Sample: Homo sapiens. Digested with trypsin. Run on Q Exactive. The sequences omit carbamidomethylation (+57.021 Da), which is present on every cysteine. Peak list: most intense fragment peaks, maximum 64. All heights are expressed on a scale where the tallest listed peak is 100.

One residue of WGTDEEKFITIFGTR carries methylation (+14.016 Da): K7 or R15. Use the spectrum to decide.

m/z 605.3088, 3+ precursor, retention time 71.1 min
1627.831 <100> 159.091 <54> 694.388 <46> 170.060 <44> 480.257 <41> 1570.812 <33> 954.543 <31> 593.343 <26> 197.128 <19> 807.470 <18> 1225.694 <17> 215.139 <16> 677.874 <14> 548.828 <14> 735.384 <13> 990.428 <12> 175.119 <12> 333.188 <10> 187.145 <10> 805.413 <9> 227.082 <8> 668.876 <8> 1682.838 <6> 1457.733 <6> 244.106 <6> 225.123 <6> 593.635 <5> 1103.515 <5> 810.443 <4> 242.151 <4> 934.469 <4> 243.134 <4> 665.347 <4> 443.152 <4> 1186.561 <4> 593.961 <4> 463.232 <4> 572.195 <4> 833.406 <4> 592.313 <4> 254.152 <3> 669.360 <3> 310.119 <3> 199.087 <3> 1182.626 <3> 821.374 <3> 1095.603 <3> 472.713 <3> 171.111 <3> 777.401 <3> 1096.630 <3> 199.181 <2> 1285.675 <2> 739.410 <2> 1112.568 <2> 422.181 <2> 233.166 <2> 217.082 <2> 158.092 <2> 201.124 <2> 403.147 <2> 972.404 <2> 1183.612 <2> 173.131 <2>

K7, not R15, is consistent with y4 at 480.257, y6 at 694.388 and y8 at 954.543. The site is K7: WGTDEEK(+14.02)FITIFGTR.

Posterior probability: 90%
Peak identities:
- y1, 175.119
- y3, 333.188
- y4, 480.257
- y5, 593.343
- y6, 694.388
- y7, 807.470
- y8, 954.543
- y9^2+, 548.828
- y10, 1225.694
- y11^2+, 677.874
- y12^2+, 735.384
- y13, 1570.812
- y14, 1627.831
- b2, 244.106
- y1-NH3, 158.092
- y4-NH3, 463.232
- y11-NH3^2+, 669.360
- y13-NH3^2+, 777.401
- y14-H2O^2+, 805.413
- b7-NH3^2+, 422.181
- b8-NH3, 990.428
- b9-NH3, 1103.515
- int(IT-CO), 187.145
- int(IT-H2O), 197.128
- int(IT), 215.139
- int(TD), 217.082
- int(GTDE), 403.147
- Imm-W, 159.091